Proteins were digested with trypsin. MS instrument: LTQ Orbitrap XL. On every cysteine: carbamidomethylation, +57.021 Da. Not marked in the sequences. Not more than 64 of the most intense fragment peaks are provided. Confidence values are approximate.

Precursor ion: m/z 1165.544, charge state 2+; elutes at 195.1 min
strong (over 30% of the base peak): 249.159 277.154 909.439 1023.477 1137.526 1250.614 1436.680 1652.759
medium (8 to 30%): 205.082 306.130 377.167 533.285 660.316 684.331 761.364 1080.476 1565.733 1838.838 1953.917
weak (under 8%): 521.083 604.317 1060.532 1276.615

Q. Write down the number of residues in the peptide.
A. It contains 21 residues.

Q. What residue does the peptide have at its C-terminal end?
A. E, glutamate.

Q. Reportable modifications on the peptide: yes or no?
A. No.

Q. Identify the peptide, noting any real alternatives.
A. LYAGSWSEWINNPQHAVATGE [99%]

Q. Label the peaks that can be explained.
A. 205.08: y2; 249.16: a2; 277.15: b2; 306.13: y3; 377.17: y4; 533.29: int. PQHAV; 604.32: int. PQHAVA; 660.32: b6-18; 684.33: y7; 909.44: y9; 1023.48: y10; 1080.48: b9; 1137.53: y11; 1250.61: y12; 1436.68: y13; 1565.73: y14; 1652.76: y15; 1838.84: y16; 1953.92: b17

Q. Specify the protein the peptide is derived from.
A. 3-mercaptopyruvate sulfurtransferase (sseA, Q88CR2), residues 264 to 284.

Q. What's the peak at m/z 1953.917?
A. mz=1953.917; ion=b17; description=the first 17 residues (LYAGSWSEWINNPQHAV), charge 1+

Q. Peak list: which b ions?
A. b2, b9 and b17.

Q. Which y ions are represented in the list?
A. y2, y3, y4, y7, y9, y10, y11, y12, y13, y14, y15 and y16.